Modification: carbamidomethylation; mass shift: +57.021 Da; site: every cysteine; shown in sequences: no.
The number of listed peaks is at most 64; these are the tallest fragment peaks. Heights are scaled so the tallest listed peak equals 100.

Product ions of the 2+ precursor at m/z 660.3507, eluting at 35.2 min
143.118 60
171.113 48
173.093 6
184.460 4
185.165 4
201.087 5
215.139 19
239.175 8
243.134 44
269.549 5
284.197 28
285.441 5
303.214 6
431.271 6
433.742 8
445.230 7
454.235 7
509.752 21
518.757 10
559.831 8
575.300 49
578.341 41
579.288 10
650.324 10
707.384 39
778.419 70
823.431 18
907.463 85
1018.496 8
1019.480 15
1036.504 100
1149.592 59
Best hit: AVLEEAEFQRK
Confidence: 0.99
Mods: none; Mass error: -1.0 ppm; Intensity explained: 90%; Backbone bonds with an ion: 8 of 10; Measured neutral mass: 1318.687 Da; Residues the ladder does not order: A1-V2, R10-K11
Explained peaks: y8 at 1036.504, y7 at 907.463, y6 at 778.419, a2 at 143.118, y9 at 1149.592, y9^2+ at 575.300, b2 at 171.113, internal LE at 243.134, y4 at 578.341, y5 at 707.384, b3 at 284.197, y8-H2O^2+ at 509.752, internal LE-CO at 215.139, y8-NH3 at 1019.480, y8^2+ at 518.757, y8-H2O at 1018.496, y7^2+ at 454.235, y7-H2O^2+ at 445.230, y2 at 303.214, internal EA-CO at 173.093, y3 at 431.271, internal EA at 201.087

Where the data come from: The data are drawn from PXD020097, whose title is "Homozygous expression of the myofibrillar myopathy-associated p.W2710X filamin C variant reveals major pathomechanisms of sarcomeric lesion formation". Species: Mus musculus. Experimental condition: material: soleus muscle fiber sarcoplasm, laser-microdissected; extract: tryptic digest. Cleavage enzyme: trypsin. The mass spectrometer was Q Exactive.